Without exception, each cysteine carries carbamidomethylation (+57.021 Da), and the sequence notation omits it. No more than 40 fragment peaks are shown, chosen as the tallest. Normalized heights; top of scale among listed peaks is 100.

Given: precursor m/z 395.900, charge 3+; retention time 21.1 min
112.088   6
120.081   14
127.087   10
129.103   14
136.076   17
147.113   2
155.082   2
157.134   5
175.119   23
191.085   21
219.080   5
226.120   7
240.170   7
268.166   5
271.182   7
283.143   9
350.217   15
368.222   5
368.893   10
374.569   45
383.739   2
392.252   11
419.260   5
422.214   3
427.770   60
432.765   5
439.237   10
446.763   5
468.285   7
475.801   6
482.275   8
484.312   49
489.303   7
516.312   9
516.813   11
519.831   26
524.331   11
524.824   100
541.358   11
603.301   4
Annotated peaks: 112.088 -> Imm-R-NH3 | 155.082 -> b2-CH4SO | 175.119 -> y1 | 191.085 -> a2 | 219.080 -> b2 | 268.166 -> b3-CH4SO | 271.182 -> y4^2 | 374.569 -> p-CH4SO^3 | 383.739 -> y6-NH3^2 | 392.252 -> y6^2 | 419.260 -> y7-NH3^2 | 427.770 -> y7^2 | 475.801 -> y8-NH3^2 | 484.312 -> y8^2 | 519.831 -> y9^2 | 524.331 -> y4-NH3 | 541.358 -> y4
Putative IDs:
- M(ox)ALANKPLRR (0.99)
PTMs: oxidation on M1 | Elemental formula: C50H92N18O13S | Theoretical neutral mass: 1184.6812 Da | Share of listed intensity explained: 51% | Bonds covered: 6 of 9 | From protein: Lysine-specific demethylase 2B (KDM2B, Q8NHM5) | Residues: 879-888 | Taxon: Homo sapiens | Observed mass: 1184.678 Da

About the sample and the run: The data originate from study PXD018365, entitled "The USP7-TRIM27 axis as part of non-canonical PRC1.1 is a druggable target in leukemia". Species: Homo sapiens. The study examines how the deubiquitinase USP7 and TRIM27 contribute to the non-canonical PRC1.1 Polycomb complex in leukemia cells. GFP-tagged Polycomb subunits or USP7 were pulled down from K562 nuclear extracts, and interactors were quantified label-free. Pull-downs compared USP7 inhibitor (P22077) treatment with DMSO vehicle. Recorded for this sample: strain: K562; genotype: expressing GFP-RING1B; treatment: vehicle (DMSO); extract: GFP-Trap pull-down. Proteolytic enzyme: trypsin. Fragmentation was carried out by HCD, with Q Exactive as the instrument.